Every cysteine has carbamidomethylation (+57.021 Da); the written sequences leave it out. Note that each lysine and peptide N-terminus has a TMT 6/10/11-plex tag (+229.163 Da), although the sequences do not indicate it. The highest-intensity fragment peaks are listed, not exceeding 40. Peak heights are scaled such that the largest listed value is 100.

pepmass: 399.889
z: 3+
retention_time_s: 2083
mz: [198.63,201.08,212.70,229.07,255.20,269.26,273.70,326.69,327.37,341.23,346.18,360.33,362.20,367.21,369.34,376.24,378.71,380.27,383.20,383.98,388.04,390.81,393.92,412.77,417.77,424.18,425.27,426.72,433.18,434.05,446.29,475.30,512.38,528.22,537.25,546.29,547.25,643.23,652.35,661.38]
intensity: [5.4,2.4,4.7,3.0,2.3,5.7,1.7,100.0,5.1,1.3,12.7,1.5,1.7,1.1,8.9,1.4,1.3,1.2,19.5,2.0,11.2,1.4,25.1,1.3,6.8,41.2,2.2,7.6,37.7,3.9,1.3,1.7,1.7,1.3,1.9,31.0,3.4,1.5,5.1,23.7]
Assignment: GHLDLSGNR (0.99)
Molecular formula: C47[13C]4H85N16[15N]O16 | Explained intensity: 87% | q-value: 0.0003 | Neutral mass: 1196.645 Da | Termini: one end was not made by the enzyme
Ions assigned: b(2)^2+ at 212.70, b(3)^2+ at 269.26, b(4)^2+ at 326.69, y(3) at 346.18, b(5)^2+ at 383.20, y(7)^2+ at 388.04, precursor-18^3+ at 393.92, b(6)-18^2+ at 417.77, b(2) at 424.18, b(2) 13C at 425.27, b(6)^2+ at 426.72, y(4) at 433.18, y(4) 13C at 434.05, y(5) at 546.29, y(5) 13C at 547.25, b(4) at 652.35, y(6) at 661.38

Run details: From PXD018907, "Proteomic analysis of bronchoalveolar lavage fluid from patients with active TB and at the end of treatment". Derived from Homo sapiens. BALF supernatant filtered, concentrated, albumin/IgG depleted, acetone precipitated, FASP trypsin digestion, TMT 10-plex labelling, pooled, C18 StageTip high-pH fractionation (10 fractions); nanoLC C18, Orbitrap Fusion Lumos, positive DDA SPS-MS3. The proteins were cleaved with trypsin. For these measurements the instrument was Orbitrap Fusion Lumos and fragmentation was done by CID. MS2 resolution: low (0.5 m/z tolerance).